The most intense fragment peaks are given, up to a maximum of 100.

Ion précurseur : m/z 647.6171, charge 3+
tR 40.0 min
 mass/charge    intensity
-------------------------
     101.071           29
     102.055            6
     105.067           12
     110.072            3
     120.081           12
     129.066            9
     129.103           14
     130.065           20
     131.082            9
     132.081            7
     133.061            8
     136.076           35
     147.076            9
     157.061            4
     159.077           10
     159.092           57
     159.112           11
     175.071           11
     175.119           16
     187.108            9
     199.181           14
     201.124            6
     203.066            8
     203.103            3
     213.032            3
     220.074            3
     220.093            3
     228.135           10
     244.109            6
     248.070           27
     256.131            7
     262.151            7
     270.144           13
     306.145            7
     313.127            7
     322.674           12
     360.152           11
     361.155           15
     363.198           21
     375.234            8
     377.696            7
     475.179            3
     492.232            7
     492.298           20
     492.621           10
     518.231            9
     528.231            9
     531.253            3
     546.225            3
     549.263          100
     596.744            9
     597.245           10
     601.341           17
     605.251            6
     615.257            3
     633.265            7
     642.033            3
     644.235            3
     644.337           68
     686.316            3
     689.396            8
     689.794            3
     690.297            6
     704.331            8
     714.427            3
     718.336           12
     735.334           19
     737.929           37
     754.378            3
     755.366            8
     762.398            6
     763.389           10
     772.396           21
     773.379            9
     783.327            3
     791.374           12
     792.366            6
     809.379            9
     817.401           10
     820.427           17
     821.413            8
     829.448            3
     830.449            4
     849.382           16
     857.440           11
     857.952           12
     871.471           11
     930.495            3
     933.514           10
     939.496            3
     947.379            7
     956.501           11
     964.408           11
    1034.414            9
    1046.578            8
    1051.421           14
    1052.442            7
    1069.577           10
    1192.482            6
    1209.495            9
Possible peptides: {"SSQGWSVSASDNWGETSR": "99%"}
Molecular formula: C80H117N25O32; Calculated monoisotopic mass: 1939.8296 Da; Share of listed intensity explained: 35%; From protein: Trinucleotide repeat-containing gene 6A protein (TNRC6A, Q8NDV7); Location: 845-862; Protein's organism: Homo sapiens; Measured neutral mass: 1939.829 Da; Order not shown by the fragments: Q3-G4, S8-S10
Peak identities: 101.071 is immonium Q, 102.055 is immonium E, 147.076 is a2, 157.061 is b2-H2O, 159.092 is immonium W, 175.071 is b2, 175.119 is y1, 262.151 is y2, 360.152 is b4, 363.198 is y3, 492.232 is y4, 518.231 is a5, 531.253 is y5-H2O, 546.225 is b5, 549.263 is y5, 596.744 is y11-NH3++, 597.245 is y11-NH3++ isotope, 605.251 is y11++, 615.257 is b6-H2O, 633.265 is b6, 689.794 is y13-NH3++, 735.334 is y6, 849.382 is y7, 947.379 is y8-NH3, 964.408 is y8, 1034.414 is y9-NH3, 1192.482 is y11-NH3, 1209.495 is y11

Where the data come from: Sample organism: Homo sapiens. Experimental condition: strain: HEK293T; medium: DMEM with 10% fetal calf serum and 2 mM glutamine; method: Q Exactive, HCD, label-free. The proteins had been digested by trypsin. Tandem mass spectra were obtained by HCD.